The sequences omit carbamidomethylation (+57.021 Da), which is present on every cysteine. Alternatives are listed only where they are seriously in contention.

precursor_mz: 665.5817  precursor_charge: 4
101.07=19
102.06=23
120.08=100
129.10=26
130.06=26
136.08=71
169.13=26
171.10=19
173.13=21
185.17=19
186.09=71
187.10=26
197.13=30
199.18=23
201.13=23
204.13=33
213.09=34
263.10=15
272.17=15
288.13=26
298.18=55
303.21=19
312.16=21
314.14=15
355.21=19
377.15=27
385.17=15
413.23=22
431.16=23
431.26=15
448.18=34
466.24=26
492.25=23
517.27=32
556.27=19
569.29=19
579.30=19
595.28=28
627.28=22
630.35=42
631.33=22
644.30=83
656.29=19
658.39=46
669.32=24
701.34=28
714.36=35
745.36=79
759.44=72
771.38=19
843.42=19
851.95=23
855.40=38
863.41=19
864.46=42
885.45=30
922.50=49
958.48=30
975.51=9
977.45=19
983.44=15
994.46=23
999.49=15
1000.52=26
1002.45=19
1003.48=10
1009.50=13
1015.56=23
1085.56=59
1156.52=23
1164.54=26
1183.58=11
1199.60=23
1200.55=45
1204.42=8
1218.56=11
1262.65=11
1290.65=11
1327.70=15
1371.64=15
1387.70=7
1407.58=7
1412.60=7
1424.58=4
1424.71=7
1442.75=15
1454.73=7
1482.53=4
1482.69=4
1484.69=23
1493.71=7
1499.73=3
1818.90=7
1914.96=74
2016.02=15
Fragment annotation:
ion	m/z
imm. Q	101.07
imm. F	120.08
y1-H2O	129.10
imm. Y	136.08
int PV-CO	169.13
b2	186.09
y2-NH3	187.10
int PV	197.13
y2	204.13
int DP	213.09
int FD	263.10
int PVT	298.18
y3	303.21
b4-NH3	431.16
y4	431.26
b4	448.18
int YTNL	492.25
b6-NH3	627.28
b6	644.30
y6	658.39
b7	745.36
y7	759.44
y14-NH3^2	843.42
y14^2	851.95
y22^3	863.41
y8	922.50
y17-H2O^2	999.49
y9	1085.56
y10	1199.60
b11-NH3	1200.55
y11	1327.70
y12-H2O	1424.71
y12	1442.75
y16	1914.96
y17	2016.02
Plausible peptides:
- ANFDPVTPDIFDKNYYTNLQVGK, confident, 99%
Modifications: none; Elemental formula: C122H179N29O38; Mass error: +0.4 ppm; Explained intensity: 53%; Bond coverage: 16 of 22; Neutral mass: 2658.298 Da

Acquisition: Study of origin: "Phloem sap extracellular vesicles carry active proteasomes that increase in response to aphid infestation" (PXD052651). The sample was taken from Cucumis melo var. momordica. Experimental condition: material: phloem sap extracellular vesicles. The enzyme used for digestion was trypsin. Mass spectrometer: TripleTOF 5600.